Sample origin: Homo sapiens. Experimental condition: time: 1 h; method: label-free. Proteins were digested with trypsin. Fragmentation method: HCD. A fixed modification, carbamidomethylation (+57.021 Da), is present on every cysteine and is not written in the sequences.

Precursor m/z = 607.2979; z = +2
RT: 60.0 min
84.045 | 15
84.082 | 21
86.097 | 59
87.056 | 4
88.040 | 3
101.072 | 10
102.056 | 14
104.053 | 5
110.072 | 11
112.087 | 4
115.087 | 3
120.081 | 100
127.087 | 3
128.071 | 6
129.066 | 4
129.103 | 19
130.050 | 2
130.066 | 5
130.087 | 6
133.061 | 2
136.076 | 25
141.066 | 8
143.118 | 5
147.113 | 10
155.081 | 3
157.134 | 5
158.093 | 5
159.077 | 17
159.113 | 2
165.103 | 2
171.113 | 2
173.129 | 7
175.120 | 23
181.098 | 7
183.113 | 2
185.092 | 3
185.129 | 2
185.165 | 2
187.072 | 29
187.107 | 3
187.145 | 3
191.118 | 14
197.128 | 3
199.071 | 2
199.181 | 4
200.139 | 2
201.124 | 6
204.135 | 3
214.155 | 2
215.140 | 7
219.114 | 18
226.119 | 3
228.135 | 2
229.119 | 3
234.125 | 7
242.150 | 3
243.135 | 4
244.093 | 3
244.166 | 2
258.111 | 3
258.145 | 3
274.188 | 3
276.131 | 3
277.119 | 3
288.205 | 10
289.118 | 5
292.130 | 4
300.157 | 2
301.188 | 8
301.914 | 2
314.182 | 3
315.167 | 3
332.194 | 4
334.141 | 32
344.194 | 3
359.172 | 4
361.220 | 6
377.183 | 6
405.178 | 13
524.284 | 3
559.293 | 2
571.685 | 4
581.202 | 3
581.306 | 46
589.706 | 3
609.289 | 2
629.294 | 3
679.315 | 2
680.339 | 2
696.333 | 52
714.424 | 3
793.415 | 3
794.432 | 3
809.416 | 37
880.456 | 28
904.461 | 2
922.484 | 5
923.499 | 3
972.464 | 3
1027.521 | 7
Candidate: GEFAIDGYSVR (confidence 99%)
Modifications: none
Molecular formula: C54H80N14O18
Mass error: +3.1 ppm
Share of listed intensity explained: 67%
Taxon: Homo sapiens
Order not fixed by the main ion series: G1-E2
Peaks accounted for: 84.05 imm. E-H2O, 86.10 imm. L/I, 88.04 imm. D, 102.06 imm. E, 112.09 imm. R-NH3, 120.08 imm. F, 136.08 imm. Y, 157.13 internal AI-CO, 158.09 y1-NH3, 159.08 a2, 159.11 internal SV-CO, 175.12 y1, 185.13 internal AI, 187.07 b2, 187.11 internal SV, 191.12 internal FA-CO, 201.12 internal ID-CO, 219.11 internal FA, 229.12 internal ID, 274.19 y2, 277.12 internal EF, 300.16 internal AID, 334.14 b3, 344.19 y3-NH3, 361.22 y3, 377.18 a4, 405.18 b4, 524.28 y4, 581.31 y5, 696.33 y6, 809.42 y7, 880.46 y8, 1027.52 y9